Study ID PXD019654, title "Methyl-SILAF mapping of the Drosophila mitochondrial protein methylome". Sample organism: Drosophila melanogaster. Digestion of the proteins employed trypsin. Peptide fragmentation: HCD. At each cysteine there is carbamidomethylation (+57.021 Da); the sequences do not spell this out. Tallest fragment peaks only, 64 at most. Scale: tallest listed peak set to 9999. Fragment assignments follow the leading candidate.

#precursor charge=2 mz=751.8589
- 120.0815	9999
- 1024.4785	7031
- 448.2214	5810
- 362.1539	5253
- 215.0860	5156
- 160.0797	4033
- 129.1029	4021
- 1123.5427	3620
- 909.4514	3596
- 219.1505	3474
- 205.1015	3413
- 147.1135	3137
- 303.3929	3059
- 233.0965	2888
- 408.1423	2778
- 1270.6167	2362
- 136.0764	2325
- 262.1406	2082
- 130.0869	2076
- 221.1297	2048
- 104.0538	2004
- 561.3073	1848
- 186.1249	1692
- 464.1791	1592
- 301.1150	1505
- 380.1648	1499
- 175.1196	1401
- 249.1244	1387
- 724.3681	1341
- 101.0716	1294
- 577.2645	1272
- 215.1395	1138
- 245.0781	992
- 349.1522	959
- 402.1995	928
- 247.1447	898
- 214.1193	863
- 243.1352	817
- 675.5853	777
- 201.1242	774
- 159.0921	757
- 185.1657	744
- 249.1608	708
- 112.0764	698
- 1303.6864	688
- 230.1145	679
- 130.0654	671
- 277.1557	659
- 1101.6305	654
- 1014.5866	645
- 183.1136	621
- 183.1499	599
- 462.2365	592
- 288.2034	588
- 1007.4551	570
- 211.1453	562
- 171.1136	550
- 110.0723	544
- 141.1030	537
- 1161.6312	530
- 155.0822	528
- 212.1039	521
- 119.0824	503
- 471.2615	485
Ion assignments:
- 147.1135: y1
- 262.1406: y2
- 448.2214: y3
- 561.3073: y4
- 724.3681: y5
- 909.4514: y7
- 1024.4785: y8
- 1123.5427: y9
- 1270.6167: y10
- 233.0965: b2
- 380.1648: b3
- 129.1029: y1-H2O
- 130.0869: y1-NH3
- 1007.4551: y8-NH3
- 215.0860: b2-H2O
- 362.1539: b3-H2O
- 205.1015: a2
- 219.1505: internal FV-CO
- 221.1297: internal TF-CO
- 247.1447: internal FV
- 249.1244: internal TF
- 249.1608: internal YI-CO
- 277.1557: internal YI
- 301.1150: internal DGQ
- 349.1522: internal GQY
- 462.2365: internal GQYI
- 464.1791: internal DGQY
- 101.0716: imm(Q)
- 104.0538: imm(M)
- 120.0815: imm(F)
- 136.0764: imm(Y)
- 159.0921: imm(W)
Ranked matches:
1. MTFVDGQYIWDK 99%
Modified residues: none
Molecular formula: C70H99N15O20S
Calculated monoisotopic mass: 1501.6912 Da
Bond coverage: 9 of 11
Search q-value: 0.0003
Species: Drosophila melanogaster
Stretches of unproven order: M1-T2, G6-Q7